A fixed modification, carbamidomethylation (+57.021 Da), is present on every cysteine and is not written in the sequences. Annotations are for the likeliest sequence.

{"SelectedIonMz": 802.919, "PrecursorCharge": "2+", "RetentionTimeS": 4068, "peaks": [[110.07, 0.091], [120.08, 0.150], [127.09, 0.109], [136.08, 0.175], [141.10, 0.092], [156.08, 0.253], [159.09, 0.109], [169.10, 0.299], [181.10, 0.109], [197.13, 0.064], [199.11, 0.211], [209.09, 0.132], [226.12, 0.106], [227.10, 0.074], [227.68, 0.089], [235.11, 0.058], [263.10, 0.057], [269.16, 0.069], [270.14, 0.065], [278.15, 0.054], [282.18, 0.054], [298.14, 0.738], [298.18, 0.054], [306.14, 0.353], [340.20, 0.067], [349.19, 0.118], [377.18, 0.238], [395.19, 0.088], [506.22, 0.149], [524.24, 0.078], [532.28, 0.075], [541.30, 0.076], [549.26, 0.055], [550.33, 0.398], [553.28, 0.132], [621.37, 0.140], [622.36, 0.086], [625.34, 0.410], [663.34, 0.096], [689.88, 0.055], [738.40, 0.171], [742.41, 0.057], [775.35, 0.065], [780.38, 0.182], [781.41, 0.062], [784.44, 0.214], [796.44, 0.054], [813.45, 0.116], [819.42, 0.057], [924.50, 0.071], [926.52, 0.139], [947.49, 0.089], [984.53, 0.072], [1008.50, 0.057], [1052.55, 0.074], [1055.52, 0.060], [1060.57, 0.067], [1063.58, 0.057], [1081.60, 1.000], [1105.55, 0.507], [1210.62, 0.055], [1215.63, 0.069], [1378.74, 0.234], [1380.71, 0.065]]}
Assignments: 156.08 (y1 +H), 269.16 (y2 +I), 340.20 (y3 +A), 550.33 (y5 +PL), 621.37 (y6 +A), 784.44 (y7 +Y), 1081.60 (y10 +PSI), 541.30 (y10²⁺), 1378.74 (y13 +PAE), 689.88 (y13²⁺), 738.40 (y14²⁺ +P), 227.10 (b2 +EP), 395.19 (b4 +PA), 524.24 (b5 +E), 1055.52 (b10), 1063.58 (y10-H2O), 209.09 (b2-H2O), 306.14 (b3-H2O), 377.18 (b4-H2O), 506.22 (b5-H2O), 199.11 (a2), 141.10 (internal PA-CO), 169.10 (internal PA), 235.11 (internal YA), 282.18 (internal APL), 298.14 (internal PAE), 110.07 (immonium H), 136.08 (immonium Y)
Potential peptides:
- EPPAEPSIYAPLAIH | high
Modified residues: none
Matched intensity: 60%
Backbone bonds with an ion: 10 of 14
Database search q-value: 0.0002
From protein: Leukocyte immunoglobulin-like receptor subfamily B member 5 (LILRB5, O75023)
Location: 576-590
Species: Homo sapiens
Neutral mass: 1603.823 Da
Order taken from the database: P3-A4, P6-I8, P11-L12

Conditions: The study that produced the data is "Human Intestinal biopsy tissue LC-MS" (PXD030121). The sample derives from Homo sapiens. Recorded for this sample: material: colon biopsy tissue; clinical group: severe ulcerative colitis; treatment: none (no infliximab history). Digestion was done with trypsin. Acquisition details: instrument Orbitrap Exploris 480, fragmentation HCD.